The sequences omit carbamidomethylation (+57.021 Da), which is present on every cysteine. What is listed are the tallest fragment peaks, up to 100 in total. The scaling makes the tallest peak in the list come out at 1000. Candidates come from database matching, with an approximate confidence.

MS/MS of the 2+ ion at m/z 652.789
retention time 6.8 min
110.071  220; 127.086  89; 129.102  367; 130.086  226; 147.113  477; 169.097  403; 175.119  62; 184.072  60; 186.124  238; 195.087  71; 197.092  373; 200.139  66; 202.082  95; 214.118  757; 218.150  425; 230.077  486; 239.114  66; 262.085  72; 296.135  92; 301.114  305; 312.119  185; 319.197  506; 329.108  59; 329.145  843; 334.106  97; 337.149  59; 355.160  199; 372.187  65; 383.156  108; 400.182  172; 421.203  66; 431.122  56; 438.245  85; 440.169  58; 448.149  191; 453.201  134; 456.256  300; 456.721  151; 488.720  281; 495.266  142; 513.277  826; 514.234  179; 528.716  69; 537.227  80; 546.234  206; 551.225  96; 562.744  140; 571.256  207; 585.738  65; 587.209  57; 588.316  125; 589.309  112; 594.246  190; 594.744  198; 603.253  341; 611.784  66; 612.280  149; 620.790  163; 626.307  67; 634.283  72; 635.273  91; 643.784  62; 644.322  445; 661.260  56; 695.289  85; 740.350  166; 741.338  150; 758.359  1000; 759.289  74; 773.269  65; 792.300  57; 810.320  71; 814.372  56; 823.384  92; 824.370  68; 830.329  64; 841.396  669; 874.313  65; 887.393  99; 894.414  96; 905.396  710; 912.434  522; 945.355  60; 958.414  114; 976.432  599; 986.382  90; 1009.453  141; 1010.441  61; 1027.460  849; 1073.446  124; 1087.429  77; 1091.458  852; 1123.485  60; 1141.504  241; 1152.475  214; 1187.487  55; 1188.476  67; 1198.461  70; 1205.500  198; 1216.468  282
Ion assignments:
| m/z | ion |
|---|---|
| 758.359 | y7 |
| 1091.458 | y10 |
| 1027.460 | y10-CH4SO |
| 329.145 | b3 |
| 513.277 | y5 |
| 214.118 | b2 |
| 905.396 | y8 |
| 841.396 | y8-CH4SO |
| 976.432 | y9 |
| 912.434 | y9-CH4SO |
| 319.197 | y3 |
| 230.077 | internal-ND |
| 147.113 | y1 |
| 644.322 | y6 |
| 218.150 | y2 |
| 197.092 | b2-NH3 |
| 129.102 | y1-H2O |
| 603.253 | y11 2+ |
| 301.114 | internal-NDA |
| 456.256 | y4 |
| 488.720 | y9 2+ |
| 1141.504 | y11-CH4SO |
| 186.124 | a2 |
| 130.086 | y1-NH3 |
| 110.071 | H immonium |
| 571.256 | y11-CH4SO 2+ |
| 546.234 | y10 2+ |
| 594.744 | y11-NH3 2+ |
| 1205.500 | y11 |
| 448.149 | internal-NDAM(+15.99) |
| 594.246 | y11-H2O 2+ |
| 312.119 | b3-NH3 |
| 514.234 | y10-CH4SO 2+ |
| 400.182 | b4 |
| 740.350 | y7-H2O |
| 620.790 | precursor-CH4SO 2+ |
| 456.721 | y9-CH4SO 2+ |
| 741.338 | y7-NH3 |
| 495.266 | y5-H2O |
| 453.201 | y8 2+ |
| 1073.446 | y10-H2O |
| 958.414 | y9-H2O |
| 383.156 | b4-NH3 |
| 887.393 | y8-H2O |
| 334.106 | internal-DAM(+15.99) |
| 202.082 | internal-ND-CO |
| 296.135 | internal-GHT |
| 986.382 | b9 |
| 438.245 | y4-H2O |
| 537.227 | y10-H2O 2+ |
| 1087.429 | b10 |
| 262.085 | internal-M(+15.99)N |
| 195.087 | internal-GH |
| 1188.476 | y11-NH3 |
| 626.307 | y6-H2O |
| 200.139 | y2-H2O |
| 421.203 | y8-CH4SO 2+ |
| 239.114 | internal-HT |
| 372.187 | a4 |
| 643.784 | precursor-H2O 2+ |
| 440.169 | internal-NMGH |
| 792.300 | b7 |
| 661.260 | b6 |
| 1187.487 | y11-H2O |
Interpretation: VNDAM(+15.99)NMGHTAK
Posterior probability: 99%
Mods: oxidation on M5 | Formula: C51H85N17O19S2 | Calculated monoisotopic mass: 1303.5649 Da | Intensity explained: 83% | Cleavages seen: 11 of 11 | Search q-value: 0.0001 | Organism: Homo sapiens | Measured neutral mass: 1303.563 Da | Order not shown by the fragments: none

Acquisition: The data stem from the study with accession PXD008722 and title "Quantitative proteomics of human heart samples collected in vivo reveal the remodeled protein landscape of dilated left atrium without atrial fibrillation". The sample derives from Homo sapiens. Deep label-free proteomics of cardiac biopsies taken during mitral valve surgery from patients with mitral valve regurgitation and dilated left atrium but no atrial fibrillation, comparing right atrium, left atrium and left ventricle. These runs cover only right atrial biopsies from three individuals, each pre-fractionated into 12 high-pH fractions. Recorded for this sample: material: right atrium biopsy; clinical group: mitral valve regurgitation; fraction: 10. Peptides were generated by digestion with trypsin. Measured on Q Exactive (HCD).